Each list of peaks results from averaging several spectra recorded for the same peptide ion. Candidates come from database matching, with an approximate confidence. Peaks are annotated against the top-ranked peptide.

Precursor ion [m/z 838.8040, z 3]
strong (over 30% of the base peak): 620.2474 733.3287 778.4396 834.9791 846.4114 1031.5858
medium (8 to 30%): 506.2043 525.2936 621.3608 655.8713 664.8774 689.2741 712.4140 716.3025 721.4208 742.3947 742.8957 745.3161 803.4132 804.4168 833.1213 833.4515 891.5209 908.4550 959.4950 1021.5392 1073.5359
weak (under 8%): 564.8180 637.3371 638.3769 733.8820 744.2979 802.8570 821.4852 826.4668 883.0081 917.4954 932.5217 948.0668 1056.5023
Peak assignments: 506.2043 y4; 620.2474 y5 +N; 733.3287 y6 +L; 846.4114 y7 +I; 959.4950 y8 +L; 1073.5359 y9 +N; 742.3947 y13++; 932.5217 b9; 1031.5858 b10 +V; 564.8180 b11++ +P; 621.3608 b12++ +L; 664.8774 b13++ +S; 721.4208 b14++ +L; 778.4396 b15++ +N; 834.9791 b16++ +L; 891.5209 b17++ +I; 948.0668 b18++ +L; 716.3025 y6-NH3; 1056.5023 y9-NH3; 733.8820 y13-NH3++; 655.8713 b13-H2O++; 712.4140 b14-H2O++; 826.4668 b16-NH3++; 883.0081 b17-NH3++; 833.1213 precursor-NH3+++; 525.2936 internal PLSLN; 638.3769 internal PLSLNL; 742.8957 y13++ isotope; 833.4515 precursor-NH3+++ isotope
Best hit: ANVLGIHLNVPLSLNLILNNC[Carbamidomethyl]GR - 0.99
Calculated monoisotopic mass: 2513.3900 Da; Bonds covered: 11 of 22

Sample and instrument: The biological material was derived from Zea mays. MS2 fragmentation method: CID.